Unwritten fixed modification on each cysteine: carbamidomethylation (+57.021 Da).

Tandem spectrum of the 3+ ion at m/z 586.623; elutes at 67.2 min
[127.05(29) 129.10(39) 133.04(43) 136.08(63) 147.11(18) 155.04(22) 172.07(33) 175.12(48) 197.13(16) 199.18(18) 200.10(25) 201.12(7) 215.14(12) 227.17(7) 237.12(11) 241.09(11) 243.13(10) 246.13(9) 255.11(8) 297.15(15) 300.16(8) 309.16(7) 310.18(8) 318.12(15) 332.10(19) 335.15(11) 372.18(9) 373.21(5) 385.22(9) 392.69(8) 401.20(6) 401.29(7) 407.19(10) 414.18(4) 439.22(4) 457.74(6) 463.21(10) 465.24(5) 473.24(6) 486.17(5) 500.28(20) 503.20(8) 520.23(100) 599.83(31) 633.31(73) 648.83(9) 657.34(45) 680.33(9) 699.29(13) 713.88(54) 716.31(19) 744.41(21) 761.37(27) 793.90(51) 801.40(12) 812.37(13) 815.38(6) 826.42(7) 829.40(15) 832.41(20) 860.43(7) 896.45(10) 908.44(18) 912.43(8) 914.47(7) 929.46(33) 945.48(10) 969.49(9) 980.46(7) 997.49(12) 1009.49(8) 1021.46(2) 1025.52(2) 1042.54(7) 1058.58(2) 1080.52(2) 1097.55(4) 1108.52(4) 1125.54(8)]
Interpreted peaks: 175.12 is y1 +R, 335.15 is y2 +C, 463.21 is y3 +Q, 520.23 is y4 +G, 633.31 is y5 +L, 761.37 is y6 +Q, 832.41 is y7 +A, 929.46 is y8 +P, 465.24 is y8(2+), 1042.54 is y9 +L, 599.83 is y10(2+) +R, 657.34 is y11(2+) +D, 713.88 is y12(2+) +L, 793.90 is y13(2+) +C, 172.07 is b2 +GN, 332.10 is b3 +C, 716.31 is b6 +LDR, 829.40 is b7 +L, 997.49 is b9 +PA, 1125.54 is b10 +Q, 318.12 is y2-17, 503.20 is y4-17, 815.38 is y7-17, 912.43 is y8-17, 1025.52 is y9-17, 648.83 is y11-17(2+), 155.04 is b2-17, 699.29 is b6-17, 812.37 is b7-17, 908.44 is b8-18, 980.46 is b9-17, 1108.52 is b10-17, 801.40 is a7, 969.49 is a9, 1097.55 is a10, 200.10 is AQ internal, 297.15 is PAQ internal, 385.22 is LDR internal, 133.04 is imm C(cam)
Likeliest peptide: GNCLDRLPAQLGQCR, probability 99%
Molecular formula: C70H120N26O23S2; Monoisotopic mass: 1756.8461 Da; Explained intensity: 65%; Backbone bonds with an ion: 13 of 14; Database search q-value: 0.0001; Measured neutral mass: 1756.847 Da; Order not shown by the fragments: G1-N2

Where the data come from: The study's record names Homo sapiens and Mus musculus. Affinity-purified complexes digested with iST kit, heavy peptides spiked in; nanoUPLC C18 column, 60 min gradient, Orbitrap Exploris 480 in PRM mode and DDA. Peptides were generated by digestion with trypsin. Source instrument: Orbitrap Exploris 480.